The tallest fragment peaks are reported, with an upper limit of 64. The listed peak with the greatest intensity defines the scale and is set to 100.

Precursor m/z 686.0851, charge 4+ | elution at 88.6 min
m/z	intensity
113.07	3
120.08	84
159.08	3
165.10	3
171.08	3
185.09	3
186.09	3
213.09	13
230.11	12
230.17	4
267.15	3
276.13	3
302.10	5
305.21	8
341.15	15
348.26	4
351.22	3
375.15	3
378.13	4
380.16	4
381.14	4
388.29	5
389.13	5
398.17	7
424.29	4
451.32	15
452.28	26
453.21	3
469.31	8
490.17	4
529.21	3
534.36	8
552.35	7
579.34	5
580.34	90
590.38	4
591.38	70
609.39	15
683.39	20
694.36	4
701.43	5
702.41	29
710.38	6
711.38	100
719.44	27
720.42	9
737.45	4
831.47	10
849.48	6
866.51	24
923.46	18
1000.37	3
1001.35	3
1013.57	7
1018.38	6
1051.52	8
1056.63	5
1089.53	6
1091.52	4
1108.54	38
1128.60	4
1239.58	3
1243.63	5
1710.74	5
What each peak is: none
Top candidate: none found

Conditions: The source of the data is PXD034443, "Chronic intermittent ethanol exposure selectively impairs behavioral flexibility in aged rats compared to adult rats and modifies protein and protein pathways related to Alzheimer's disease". Sample species: Rattus norvegicus. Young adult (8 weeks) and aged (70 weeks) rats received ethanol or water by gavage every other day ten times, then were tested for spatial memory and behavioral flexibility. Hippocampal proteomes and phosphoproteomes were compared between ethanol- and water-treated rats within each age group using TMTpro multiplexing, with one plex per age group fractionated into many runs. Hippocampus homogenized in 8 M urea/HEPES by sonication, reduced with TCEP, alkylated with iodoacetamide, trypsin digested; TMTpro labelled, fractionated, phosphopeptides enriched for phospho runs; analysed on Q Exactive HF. Proteins were proteolysed with trypsin. Measurements were performed with Q Exactive HF as the instrument.